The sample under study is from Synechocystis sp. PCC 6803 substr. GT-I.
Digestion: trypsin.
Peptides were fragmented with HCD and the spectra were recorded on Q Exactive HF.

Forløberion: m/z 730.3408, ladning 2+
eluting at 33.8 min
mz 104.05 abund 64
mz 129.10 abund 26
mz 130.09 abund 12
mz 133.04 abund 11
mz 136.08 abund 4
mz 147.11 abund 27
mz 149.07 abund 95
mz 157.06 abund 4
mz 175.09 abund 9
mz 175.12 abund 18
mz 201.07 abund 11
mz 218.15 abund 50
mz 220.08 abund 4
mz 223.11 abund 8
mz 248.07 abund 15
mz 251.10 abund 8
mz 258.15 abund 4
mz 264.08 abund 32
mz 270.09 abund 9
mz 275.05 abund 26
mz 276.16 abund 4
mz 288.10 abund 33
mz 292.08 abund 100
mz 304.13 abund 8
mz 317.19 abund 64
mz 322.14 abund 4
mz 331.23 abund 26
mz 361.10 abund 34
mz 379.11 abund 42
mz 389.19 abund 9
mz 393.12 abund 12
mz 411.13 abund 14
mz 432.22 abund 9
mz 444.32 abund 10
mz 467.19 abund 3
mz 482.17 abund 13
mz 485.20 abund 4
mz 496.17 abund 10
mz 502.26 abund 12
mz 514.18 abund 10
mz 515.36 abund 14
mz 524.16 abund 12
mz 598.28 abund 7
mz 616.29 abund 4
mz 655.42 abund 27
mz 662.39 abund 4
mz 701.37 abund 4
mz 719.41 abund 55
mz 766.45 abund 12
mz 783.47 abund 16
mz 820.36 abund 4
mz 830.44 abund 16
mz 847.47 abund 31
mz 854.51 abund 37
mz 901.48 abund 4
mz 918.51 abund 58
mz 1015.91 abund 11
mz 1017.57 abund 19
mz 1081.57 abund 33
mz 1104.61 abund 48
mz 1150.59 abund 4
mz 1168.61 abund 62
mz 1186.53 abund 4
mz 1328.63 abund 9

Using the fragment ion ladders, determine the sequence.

Since the precursor at m/z 730.3408 has charge 2+, its neutral mass is 1458.667 Da.

Here is the y series, read from the C-terminus and starting from water plus a proton (19.018):
y1 147.11: +128.09 = K
y2 218.15: +71.04 = A
y3 331.23: +113.08 = L/I
y4 444.32: +113.09 = L/I
y5 515.36: +71.04 = A
y6 662.39: +147.03 = M(+15.99)
y7 719.41: +57.02 = G
y8 847.47: +128.06 = Q
y9 918.51: +71.04 = A
y10 1081.57: +163.06 = Y
y11 1168.61: +87.04 = S
y12 1328.63: +160.02 = C(+57.02)
Last y ion to MH+: 131.04 = M

b ions in order from the N-terminus, measured from a proton (1.007):
b2 292.08: +291.07 = a mass that would fit C(+57.02) + M
b3 379.11: +87.03 = S

Matched peptide: MC(cam)SYAQGM(ox)ALIAK. Calculated mass: 1458.667 Da. The masses do not tell L from I, so that choice is not read from the ladders.

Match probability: 99%
What each peak is:
imm(M) 104.05
y1-H2O 129.10
y1-NH3 130.09
imm(C(cam)) 133.04
imm(Y) 136.08
y1 147.11
y2 218.15
C(cam)S-CO internal 220.08
SY-CO internal 223.11
C(cam)S internal 248.07
SY internal 251.10
a2 264.08
b2 292.08
SYA-H2O internal 304.13
SYA internal 322.14
y3 331.23
b3-H2O 361.10
b3 379.11
GM(ox)AL internal 389.19
C(cam)SY-H2O internal 393.12
C(cam)SY internal 411.13
y4 444.32
C(cam)SYA internal 482.17
y5 515.36
b4-H2O 524.16
y7-CH4SO 655.42
y6 662.39
y7 719.41
y8-CH4SO 783.47
y8-NH3 830.44
y8 847.47
y9-CH4SO 854.51
y9-NH3 901.48
y9 918.51
y10-CH4SO 1017.57
y10 1081.57
y11-CH4SO 1104.61
y11-H2O 1150.59
y11 1168.61
y12 1328.63